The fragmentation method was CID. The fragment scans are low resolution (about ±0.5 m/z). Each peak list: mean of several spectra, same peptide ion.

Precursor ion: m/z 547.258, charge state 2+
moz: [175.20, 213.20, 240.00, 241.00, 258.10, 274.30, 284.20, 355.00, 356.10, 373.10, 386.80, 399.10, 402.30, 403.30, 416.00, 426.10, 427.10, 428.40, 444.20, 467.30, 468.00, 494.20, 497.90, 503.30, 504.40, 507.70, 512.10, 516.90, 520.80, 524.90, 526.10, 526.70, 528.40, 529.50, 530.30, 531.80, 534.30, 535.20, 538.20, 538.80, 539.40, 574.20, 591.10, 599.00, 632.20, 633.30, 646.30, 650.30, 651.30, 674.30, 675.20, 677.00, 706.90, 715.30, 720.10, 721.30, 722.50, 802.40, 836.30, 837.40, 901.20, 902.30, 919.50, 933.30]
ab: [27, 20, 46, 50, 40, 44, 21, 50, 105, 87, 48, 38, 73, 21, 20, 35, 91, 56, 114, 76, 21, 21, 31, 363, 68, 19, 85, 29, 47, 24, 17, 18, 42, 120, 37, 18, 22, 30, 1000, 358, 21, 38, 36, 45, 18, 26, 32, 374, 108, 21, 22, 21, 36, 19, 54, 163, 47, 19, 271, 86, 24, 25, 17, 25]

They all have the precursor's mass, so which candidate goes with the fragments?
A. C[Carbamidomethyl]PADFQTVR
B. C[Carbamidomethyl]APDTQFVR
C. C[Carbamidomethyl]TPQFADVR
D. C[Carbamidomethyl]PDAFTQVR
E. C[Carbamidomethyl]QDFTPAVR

D

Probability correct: 99%
Matched peaks:
y(1) 175.20
y(2) 274.30
y(3) 402.30
y(4) 503.30
y(5) 650.30
y(6) 721.30
y(7) 836.30
b(2) 258.10
b(3) 373.10
b(4) 444.20
b(5) 591.10
y(5)-NH3 633.30
b(2)-H2O 240.00
b(3)-H2O 355.00
b(3)-NH3 356.10
b(4)-H2O 426.10
b(6)-H2O 674.30
b(7)-H2O 802.40
b(8)-NH3 902.30
precursor-H2O++ 538.20
y(3) isotope 403.30
y(4) isotope 504.40
y(5) isotope 651.30
y(7) isotope 837.40